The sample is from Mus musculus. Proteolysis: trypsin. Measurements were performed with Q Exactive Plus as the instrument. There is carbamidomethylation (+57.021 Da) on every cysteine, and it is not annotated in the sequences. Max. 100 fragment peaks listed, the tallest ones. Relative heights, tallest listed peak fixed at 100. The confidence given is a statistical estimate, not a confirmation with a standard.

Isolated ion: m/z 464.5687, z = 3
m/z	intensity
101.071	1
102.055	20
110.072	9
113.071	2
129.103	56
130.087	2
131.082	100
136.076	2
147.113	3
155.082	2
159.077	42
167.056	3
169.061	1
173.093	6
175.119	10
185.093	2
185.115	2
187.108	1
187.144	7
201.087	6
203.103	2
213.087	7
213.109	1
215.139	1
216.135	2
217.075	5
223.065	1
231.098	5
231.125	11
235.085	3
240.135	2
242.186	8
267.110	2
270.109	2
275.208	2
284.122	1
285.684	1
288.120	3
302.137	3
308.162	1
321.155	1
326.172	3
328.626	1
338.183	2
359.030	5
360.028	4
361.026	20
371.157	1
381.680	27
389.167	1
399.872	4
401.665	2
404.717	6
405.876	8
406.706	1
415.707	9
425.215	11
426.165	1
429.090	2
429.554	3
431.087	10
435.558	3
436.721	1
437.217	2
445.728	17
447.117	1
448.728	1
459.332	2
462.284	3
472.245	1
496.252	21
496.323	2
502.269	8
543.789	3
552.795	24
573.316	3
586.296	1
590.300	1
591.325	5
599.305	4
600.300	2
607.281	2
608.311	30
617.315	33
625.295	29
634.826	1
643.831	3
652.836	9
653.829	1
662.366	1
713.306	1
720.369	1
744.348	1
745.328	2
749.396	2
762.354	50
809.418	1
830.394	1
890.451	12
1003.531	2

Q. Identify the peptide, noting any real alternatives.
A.
#1 SAETLKHEASYR: 99%

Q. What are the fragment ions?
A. 175.119 -> y1 +R; 338.183 -> y2 +Y; 425.215 -> y3 +S; 213.109 -> y3++; 496.252 -> y4 +A; 625.295 -> y5 +E; 762.354 -> y6 +H; 381.680 -> y6++; 890.451 -> y7 +K; 445.728 -> y7++; 1003.531 -> y8 +L; 502.269 -> y8++; 552.795 -> y9++ +T; 617.315 -> y10++ +E; 652.836 -> y11++ +A; 435.558 -> y11+++; 159.077 -> b2 +SA; 288.120 -> b3 +E; 389.167 -> b4 +T; 448.728 -> b8++; 321.155 -> y2-NH3; 607.281 -> y5-H2O; 744.348 -> y6-H2O; 745.328 -> y6-NH3; 436.721 -> y7-H2O++; 437.217 -> y7-NH3++; 543.789 -> y9-H2O++; 608.311 -> y10-H2O++; 643.831 -> y11-H2O++; 270.109 -> b3-H2O; 371.157 -> b4-H2O; 749.396 -> b7-H2O; 131.082 -> a2; 173.093 -> internal AE-CO; 187.144 -> internal TL-CO; 201.087 -> internal AE; 203.103 -> internal ET-CO; 213.087 -> internal ET-H2O; 215.139 -> internal TL; 231.098 -> internal ET; 242.186 -> internal LK; 267.110 -> internal HE; 284.122 -> internal AET-H2O; 302.137 -> internal AET; 102.055 -> imm. E; 110.072 -> imm. H; 136.076 -> imm. Y